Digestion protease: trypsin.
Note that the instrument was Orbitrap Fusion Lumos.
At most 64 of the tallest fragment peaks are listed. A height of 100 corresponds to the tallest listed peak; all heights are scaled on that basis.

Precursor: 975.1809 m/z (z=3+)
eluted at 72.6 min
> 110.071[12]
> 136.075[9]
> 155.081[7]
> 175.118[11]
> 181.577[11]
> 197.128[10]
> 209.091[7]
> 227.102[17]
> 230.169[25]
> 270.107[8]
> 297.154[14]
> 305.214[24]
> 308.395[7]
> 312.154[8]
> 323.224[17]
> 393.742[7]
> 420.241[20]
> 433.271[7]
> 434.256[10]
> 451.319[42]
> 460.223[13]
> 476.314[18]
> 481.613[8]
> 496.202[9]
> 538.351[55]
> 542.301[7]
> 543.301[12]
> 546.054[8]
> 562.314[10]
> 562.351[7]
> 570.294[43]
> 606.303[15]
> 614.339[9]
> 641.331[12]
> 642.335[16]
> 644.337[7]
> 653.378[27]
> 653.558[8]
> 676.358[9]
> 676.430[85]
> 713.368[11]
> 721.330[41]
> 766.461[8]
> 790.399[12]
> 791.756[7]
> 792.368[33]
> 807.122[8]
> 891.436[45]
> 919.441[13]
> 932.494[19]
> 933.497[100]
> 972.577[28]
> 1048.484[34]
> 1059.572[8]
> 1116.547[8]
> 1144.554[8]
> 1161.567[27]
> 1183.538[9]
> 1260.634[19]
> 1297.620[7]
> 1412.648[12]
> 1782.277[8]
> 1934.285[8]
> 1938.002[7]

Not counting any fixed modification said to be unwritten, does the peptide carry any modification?
Yes. What should be reported: a TMTpro tag on the N-terminus and a TMTpro tag on K22.

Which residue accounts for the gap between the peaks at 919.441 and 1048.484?
Measured gap 129.043 versus residue mass 129.043: a match to glutamate (E).

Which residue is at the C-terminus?
Lysine, symbol K.

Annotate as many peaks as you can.
676.430 -> y3+ | 451.319 -> y1+ | 1048.484 -> b7+ | 972.577 -> y6+ | 1161.567 -> b8+ | 305.214 -> cleaved tag | 1260.634 -> b9+ | 297.154 -> internal-PAQ | 919.441 -> b6+ | 790.399 -> b5+ | 434.256 -> b1+ | 562.314 -> b2+ | 676.358 -> b4+ | 270.107 -> internal-GPD | 562.351 -> y2-NH3+

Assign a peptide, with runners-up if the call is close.
(+304.21)-EQGGNEELVGPDPEPVPAQPQK(+304.21)
Assignment confidence: firm